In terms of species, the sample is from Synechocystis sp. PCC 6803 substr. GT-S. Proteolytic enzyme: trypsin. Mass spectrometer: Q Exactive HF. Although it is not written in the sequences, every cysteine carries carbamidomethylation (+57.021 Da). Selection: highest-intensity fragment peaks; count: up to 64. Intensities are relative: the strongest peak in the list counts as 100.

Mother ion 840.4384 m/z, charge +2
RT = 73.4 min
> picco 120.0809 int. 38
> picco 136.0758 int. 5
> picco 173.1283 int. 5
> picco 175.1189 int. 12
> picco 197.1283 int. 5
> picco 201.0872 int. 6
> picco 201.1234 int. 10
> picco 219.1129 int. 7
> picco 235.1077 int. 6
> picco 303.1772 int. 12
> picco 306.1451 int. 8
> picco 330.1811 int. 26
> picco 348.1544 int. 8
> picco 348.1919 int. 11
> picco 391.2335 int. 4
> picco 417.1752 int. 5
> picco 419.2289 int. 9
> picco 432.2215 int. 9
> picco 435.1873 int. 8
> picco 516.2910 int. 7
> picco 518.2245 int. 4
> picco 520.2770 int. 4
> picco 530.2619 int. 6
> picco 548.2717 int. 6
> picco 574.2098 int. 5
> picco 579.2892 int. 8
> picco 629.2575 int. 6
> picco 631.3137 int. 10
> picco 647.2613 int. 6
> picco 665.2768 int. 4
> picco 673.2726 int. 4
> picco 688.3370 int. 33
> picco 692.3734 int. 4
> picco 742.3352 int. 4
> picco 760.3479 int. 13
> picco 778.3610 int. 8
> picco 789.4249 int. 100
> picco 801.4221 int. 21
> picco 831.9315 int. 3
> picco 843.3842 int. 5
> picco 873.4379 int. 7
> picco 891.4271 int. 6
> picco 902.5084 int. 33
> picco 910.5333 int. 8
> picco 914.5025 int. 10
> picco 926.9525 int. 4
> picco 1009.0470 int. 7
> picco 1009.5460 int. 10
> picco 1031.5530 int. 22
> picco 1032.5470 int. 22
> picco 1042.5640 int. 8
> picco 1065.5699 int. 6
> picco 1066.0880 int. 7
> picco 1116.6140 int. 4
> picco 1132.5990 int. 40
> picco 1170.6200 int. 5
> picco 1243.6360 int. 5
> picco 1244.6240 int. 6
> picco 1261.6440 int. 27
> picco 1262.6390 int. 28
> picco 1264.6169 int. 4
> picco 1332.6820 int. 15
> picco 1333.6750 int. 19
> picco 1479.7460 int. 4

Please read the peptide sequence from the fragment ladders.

The precursor ion at m/z 840.4384 carries charge 2+, so its neutral mass is 1678.862 Da.

y series (read from the C-terminus; start 19.018, water plus a proton):
y1 175.1189: +156.1011 = R
y2 303.1772: +128.0583 = Q
y3 432.2215: +129.0443 = E
y4 579.2892: +147.0677 = F
y5 692.3734: +113.0842 = L/I
y6 789.4249: +97.0515 = P
y7 902.5084: +113.0835 = L/I
y8 1031.5530: +129.0446 = E
y9 1132.5990: +101.0460 = T
y10 1261.6440: +129.0450 = E
y11 1332.6820: +71.0380 = A
y12 1479.7460: +147.0640 = F
MH+ exceeds the last y ion by 200.12, corresponding to maybe L/I + S, or T + V; order not shown

b ions read from the N-terminal end; the starting point is a proton (1.007):
b2 201.1234: +200.1161 = maybe L/I + S, or T + V; order not shown
b3 348.1919: +147.0685 = F
b4 419.2289: +71.0370 = A
b5 548.2717: +129.0428 = E
b7 778.3610: +230.0893 = maybe E + T, or M + V; order not shown

Putting the steps together: {200.1161}FAETELPLFEQR. This is not a full sequence. L = Leu or Ile.

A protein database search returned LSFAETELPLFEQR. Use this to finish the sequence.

Gap 200.1161 -> LS (200.116)
Whole peptide: calculated 1678.857 Da, measured 1678.862.

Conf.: 99%
Peak annotations:
175.1189 → y1
303.1772 → y2
432.2215 → y3
579.2892 → y4
692.3734 → y5
789.4249 → y6
902.5084 → y7
1031.5530 → y8
1132.5990 → y9
1261.6440 → y10
1332.6820 → y11
1479.7460 → y12
201.1234 → b2
348.1919 → b3
419.2289 → b4
548.2717 → b5
778.3610 → b7
1243.6360 → y10-H2O
1244.6240 → y10-NH3
330.1811 → b3-H2O
530.2619 → b5-H2O
760.3479 → b7-H2O
873.4379 → b8-H2O
173.1283 → a2
391.2335 → a4
520.2770 → a5
201.0872 → internal AE
219.1129 → internal FA
235.1077 → internal SF
306.1451 → internal SFA
348.1544 → internal FAE
435.1873 → internal SFAE
120.0809 → immonium F
1262.6390 → y10 M+1
1333.6750 → y11 M+1